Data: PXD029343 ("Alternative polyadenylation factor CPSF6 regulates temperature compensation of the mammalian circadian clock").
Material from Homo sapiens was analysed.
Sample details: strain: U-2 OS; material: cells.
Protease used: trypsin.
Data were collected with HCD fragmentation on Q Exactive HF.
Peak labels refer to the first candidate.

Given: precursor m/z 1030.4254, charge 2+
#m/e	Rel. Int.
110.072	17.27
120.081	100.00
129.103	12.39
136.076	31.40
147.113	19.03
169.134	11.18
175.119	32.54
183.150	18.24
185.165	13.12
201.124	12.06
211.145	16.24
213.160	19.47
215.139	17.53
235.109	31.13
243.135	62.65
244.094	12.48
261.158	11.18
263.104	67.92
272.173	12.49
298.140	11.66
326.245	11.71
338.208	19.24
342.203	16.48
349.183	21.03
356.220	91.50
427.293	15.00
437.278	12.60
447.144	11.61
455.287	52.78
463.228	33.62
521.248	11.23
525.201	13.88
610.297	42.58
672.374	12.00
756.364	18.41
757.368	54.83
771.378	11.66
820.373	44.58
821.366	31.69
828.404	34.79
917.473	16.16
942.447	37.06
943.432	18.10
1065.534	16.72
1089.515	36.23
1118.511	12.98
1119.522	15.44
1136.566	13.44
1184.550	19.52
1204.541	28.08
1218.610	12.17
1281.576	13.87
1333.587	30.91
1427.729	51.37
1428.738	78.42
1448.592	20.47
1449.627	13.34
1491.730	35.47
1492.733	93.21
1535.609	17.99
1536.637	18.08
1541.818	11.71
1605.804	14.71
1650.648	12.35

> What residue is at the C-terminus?
R (arginine).

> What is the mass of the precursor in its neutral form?
By the relation M = (m/z − 1.00728) × 2, M is 2058.836 Da.

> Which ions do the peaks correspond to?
[(120.081, "immonium F"), (263.104, "b2"), (757.368, "y6"), (610.297, "y5"), (942.447, "y8"), (1089.515, "y9"), (828.404, "y7"), (463.228, "y4"), (175.119, "y1"), (235.109, "a2"), (1333.587, "y11"), (1204.541, "y10"), (349.183, "y3"), (525.201, "b4")]

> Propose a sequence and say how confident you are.
FDFDSDEDFNAFFNSSR [0.99]

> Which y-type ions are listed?
y1, y3, y4, y5, y6, y7, y8, y9, y10 and y11.

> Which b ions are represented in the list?
b2 and b4.

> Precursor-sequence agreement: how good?
The calculated m/z comes out at 1030.4189, for an error of +6.3 ppm.